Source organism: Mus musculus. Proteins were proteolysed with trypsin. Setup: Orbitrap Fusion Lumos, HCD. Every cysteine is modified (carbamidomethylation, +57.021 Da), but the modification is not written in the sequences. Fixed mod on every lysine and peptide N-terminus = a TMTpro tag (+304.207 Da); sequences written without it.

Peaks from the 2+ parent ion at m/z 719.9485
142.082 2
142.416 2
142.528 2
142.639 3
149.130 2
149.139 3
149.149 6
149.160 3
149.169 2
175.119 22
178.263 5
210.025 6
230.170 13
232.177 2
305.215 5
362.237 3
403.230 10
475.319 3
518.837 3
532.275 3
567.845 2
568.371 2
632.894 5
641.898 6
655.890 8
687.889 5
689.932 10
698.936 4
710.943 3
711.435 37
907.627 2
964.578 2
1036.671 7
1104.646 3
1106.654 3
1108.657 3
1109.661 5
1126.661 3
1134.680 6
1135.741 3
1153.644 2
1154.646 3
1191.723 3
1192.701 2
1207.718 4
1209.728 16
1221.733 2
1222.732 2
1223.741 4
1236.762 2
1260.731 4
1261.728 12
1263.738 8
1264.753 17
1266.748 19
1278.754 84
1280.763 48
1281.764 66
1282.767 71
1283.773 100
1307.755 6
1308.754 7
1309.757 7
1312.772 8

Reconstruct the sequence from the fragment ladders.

Precursor: m/z 719.9485; charge: 2+; neutral mass: 1437.882 Da.

From the C-terminus, the y series, with water plus one proton (19.018) as its origin:
y1 175.119: +156.101 = R
y3 403.230: +228.111 = maybe D + L/I, or E + V, or M + P; order not shown
y4 532.275: +129.045 = E
y5 964.578: +432.303 = K(+304.21)
Last y -> MH+ (whole peptide): 474.31 = maybe A + V, or G + L/I, after taking off the terminal +304.21; order not shown

The b series is read from the N-terminus and starts from a proton (1.007):
b1 362.237: +361.230 = G with the terminal +304.21
b2 475.319: +113.082 = L/I
b3 907.627: +432.308 = K(+304.21)
b4 1036.671: +129.044 = E
b5 1135.741: +99.070 = V
Between the last b ion and the whole peptide (MH+ - H2O): 285.14 = maybe E + R, or V + W; order not shown

b 1135.741 plus y 175.119 differs from the neutral mass plus two protons by 129.04 = E

The match is GLKEVER (calculated mass 1437.880 Da). Telling L from I takes more than these masses.

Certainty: confident
Assignments: 175.119: y(1) | 305.215: cleaved tag | 362.237: b(1) | 403.230: y(3) | 475.319: b(2) | 518.837: b(4)++ | 532.275: y(4) | 568.371: b(5)++ | 632.894: b(6)++ | 710.943: parent-H2O++ | 711.435: parent-NH3++ | 907.627: b(3) | 964.578: y(5) | 1036.671: b(4) | 1135.741: b(5)